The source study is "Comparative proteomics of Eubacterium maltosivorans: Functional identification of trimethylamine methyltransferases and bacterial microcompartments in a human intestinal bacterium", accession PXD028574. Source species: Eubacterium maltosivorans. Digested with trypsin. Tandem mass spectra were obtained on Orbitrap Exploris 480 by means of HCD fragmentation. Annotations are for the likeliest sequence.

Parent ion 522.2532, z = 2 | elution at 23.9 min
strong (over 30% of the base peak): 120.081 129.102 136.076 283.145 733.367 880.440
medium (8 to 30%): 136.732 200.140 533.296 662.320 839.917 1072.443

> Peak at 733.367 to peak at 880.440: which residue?
The interval measures 147.073 and matches phenylalanine (F), residue mass 147.068.

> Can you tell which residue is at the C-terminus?
R = arginine.

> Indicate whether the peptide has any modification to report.
No modifications to list.

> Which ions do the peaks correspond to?
m/z 733.367: y6
m/z 283.145: a2
m/z 136.076: Y immonium
m/z 120.081: F immonium
m/z 880.440: y7
m/z 662.320: y5
m/z 533.296: y4

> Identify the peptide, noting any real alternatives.
YFAEMLNR (confidence 99%)

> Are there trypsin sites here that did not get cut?
No.

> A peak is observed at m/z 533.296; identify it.
It is y4 at m/z 533.296: the last 4 residues (MLNR), charge 1+.

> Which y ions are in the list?
y4, y5, y6 and y7.

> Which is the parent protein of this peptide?
Glutamate-1-semialdehyde 2,1-aminomutase (hemL, A0A4P9CDY9), residues 384 to 391.